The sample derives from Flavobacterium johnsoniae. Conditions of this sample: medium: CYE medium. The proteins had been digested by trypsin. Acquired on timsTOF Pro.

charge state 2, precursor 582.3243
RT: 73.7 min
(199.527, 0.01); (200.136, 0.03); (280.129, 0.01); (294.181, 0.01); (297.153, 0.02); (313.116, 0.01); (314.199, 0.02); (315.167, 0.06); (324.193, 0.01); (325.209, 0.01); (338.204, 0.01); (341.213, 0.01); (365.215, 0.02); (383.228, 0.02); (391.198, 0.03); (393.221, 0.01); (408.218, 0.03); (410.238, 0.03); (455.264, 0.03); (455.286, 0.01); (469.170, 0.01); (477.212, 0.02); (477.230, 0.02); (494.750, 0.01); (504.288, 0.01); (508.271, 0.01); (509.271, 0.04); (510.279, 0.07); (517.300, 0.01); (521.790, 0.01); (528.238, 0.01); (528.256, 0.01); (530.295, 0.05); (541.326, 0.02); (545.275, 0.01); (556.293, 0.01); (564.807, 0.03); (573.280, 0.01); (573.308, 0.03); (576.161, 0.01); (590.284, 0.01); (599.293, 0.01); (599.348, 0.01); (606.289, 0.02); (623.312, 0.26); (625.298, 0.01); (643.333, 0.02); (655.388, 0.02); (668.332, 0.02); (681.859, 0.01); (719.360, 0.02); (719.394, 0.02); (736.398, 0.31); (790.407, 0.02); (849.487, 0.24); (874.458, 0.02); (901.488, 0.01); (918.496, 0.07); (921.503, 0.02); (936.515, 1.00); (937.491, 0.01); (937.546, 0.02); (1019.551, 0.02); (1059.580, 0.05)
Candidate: NISLLNTNFK
Certainty: 99%
Runners-up: n/a
Molecular formula: C52H86N14O16
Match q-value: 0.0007
Protein match: Outer membrane receptor for ferrienterochelin and colicins (SAMN05444388_108106, A0A1M5RDD6)
Residues: 36-45
Observed mass: 1162.634 Da
Cleavage: one end was not made by the enzyme
Order not fixed by the main ion series: N1-I2, F9-K10
Peak labels: 936.515: y8, 736.398: y6, 623.312: y5, 849.487: y7, 918.496: y8-H2O, 315.167: b3, 509.271: y4, 391.198: y3-NH3, 408.218: y3, 410.238: b4-H2O, 200.136: a2, 606.289: y5-NH3, 655.388: b6, 719.360: y6-NH3, 541.326: b5, 297.153: b3-H2O, 477.212: int(NTNF), 294.181: y2